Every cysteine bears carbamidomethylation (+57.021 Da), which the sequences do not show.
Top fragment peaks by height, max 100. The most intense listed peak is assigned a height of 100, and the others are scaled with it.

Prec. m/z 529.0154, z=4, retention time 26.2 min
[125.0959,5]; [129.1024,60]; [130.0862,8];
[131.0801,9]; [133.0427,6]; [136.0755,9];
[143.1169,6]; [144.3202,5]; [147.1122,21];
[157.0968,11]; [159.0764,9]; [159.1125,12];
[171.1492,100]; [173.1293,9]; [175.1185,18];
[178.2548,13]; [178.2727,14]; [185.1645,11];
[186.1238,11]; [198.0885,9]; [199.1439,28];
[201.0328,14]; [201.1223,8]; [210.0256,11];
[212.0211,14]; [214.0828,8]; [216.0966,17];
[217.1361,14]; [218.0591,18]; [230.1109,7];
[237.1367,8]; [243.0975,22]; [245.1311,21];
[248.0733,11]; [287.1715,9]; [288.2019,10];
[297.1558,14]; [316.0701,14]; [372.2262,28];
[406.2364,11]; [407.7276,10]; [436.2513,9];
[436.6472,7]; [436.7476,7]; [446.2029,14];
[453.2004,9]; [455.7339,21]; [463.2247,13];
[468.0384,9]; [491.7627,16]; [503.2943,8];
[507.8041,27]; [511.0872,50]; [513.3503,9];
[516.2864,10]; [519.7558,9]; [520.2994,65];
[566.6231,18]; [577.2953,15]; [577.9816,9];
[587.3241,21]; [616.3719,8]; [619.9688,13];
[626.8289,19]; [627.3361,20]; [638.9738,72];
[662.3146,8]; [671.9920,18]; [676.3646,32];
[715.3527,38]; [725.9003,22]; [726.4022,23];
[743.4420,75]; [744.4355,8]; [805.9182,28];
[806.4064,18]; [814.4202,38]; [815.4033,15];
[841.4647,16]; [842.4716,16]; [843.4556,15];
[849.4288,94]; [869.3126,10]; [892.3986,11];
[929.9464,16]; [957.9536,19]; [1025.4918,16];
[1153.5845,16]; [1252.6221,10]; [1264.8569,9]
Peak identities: 147.1122 is y1 +K, 455.7339 is y8²⁺, 1025.4918 is y9 +D, 1153.5845 is y10 +K, 577.2953 is y10²⁺, 626.8289 is y11²⁺ +V, 676.3646 is y12²⁺ +V, 725.9003 is y13²⁺ +V, 805.9182 is y14²⁺ +C, 849.4288 is y15²⁺ +S, 566.6231 is y15³⁺, 619.9688 is y16³⁺ +C, 957.9536 is y17²⁺ +G, 638.9738 is y17³⁺, 671.9920 is y18³⁺ +V, 199.1439 is b2 +VV, 129.1024 is y1-H2O, 130.0862 is y1-NH3, 201.1223 is y2-NH3, 171.1492 is a2, 446.2029 is int(SCVV), 133.0427 is immonium C(cam), 136.0755 is immonium Y, 627.3361 is y11²⁺ iso1, 726.4022 is y13²⁺ iso1
Call: VVGCSCVVVKDYGKESQAK, very high
Elemental formula: C89H149N25O30S2 | Cleavages seen: 12 of 18 | Protein match: Small ribosomal subunit protein eS12 (Rps12, P63323) | Species: Mus musculus | Precursor neutral mass: 2112.032 Da

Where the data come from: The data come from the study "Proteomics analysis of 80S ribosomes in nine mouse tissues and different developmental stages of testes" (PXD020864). Sample from Mus musculus. 80S monosomes isolated; proteins extracted in urea buffer, trypsin digested, desalted on tC18 Sep-Pak; nanoLC (Easy-nLC 1200, PepMap C18 trap and 25 cm analytical column) coupled to Orbitrap Fusion Lumos. The sample: material: kidney; time: adult; extract: 80S ribosome (monosome) proteins. The proteins were cleaved with trypsin. Instrument used: Orbitrap Fusion Lumos. Fragmentation used: HCD.